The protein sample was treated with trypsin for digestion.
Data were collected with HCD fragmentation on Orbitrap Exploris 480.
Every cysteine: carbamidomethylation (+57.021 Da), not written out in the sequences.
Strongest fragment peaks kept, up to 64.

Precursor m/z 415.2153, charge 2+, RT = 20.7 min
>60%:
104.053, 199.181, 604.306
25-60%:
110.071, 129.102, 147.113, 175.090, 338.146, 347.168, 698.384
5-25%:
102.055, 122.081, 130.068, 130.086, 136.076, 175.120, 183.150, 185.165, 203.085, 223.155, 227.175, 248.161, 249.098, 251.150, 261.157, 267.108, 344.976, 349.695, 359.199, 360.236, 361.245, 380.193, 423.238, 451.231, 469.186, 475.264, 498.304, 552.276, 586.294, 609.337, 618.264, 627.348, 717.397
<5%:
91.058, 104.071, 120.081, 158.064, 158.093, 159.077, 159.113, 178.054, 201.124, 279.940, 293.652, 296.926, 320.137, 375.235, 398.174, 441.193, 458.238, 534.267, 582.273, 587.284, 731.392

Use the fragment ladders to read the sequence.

The precursor m/z of 415.2153 at charge 2+ translates to a neutral mass of 828.416 Da.

y ions: C-terminus first, starting mass water plus a proton (19.018):
y1 147.113: +128.095 = K
y2 248.161: +101.048 = T
y3 361.245: +113.084 = L/I
y4 498.304: +137.059 = H
y5 627.348: +129.044 = E
y6 698.384: +71.036 = A
MH+ minus the last y ion: 131.04 = M

b series read N-terminus first; origin at a proton (1.007):
b2 203.085: +202.078 = tentatively A + M, or D + S, or T + T, order unknown
b4 469.186: +266.101 = tentatively E + H, order unknown
b5 582.273: +113.087 = L/I
Difference between MH+ less water and the last b ion: 229.14 = tentatively K + T, order unknown

The peptide in the match is MAEHITK, at 828.416 Da by calculation. Telling L from I takes more than these masses.

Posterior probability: 99%
Peak labels: {"y1": 147.113, "y2": 248.161, "y3": 361.245, "y4": 498.304, "y5": 627.348, "y6": 698.384, "y6++": 349.695, "b2": 203.085, "b4": 469.186, "b5": 582.273, "y1-H2O": 129.102, "y1-NH3": 130.086, "y5-H2O": 609.337, "a2": 175.090, "a4": 441.193, "internal AEH-H2O": 320.137, "internal AEH": 338.146, "internal EHI": 380.193, "internal AEHI": 451.231, "Imm-E": 102.055, "Imm-M": 104.053, "Imm-H": 110.071}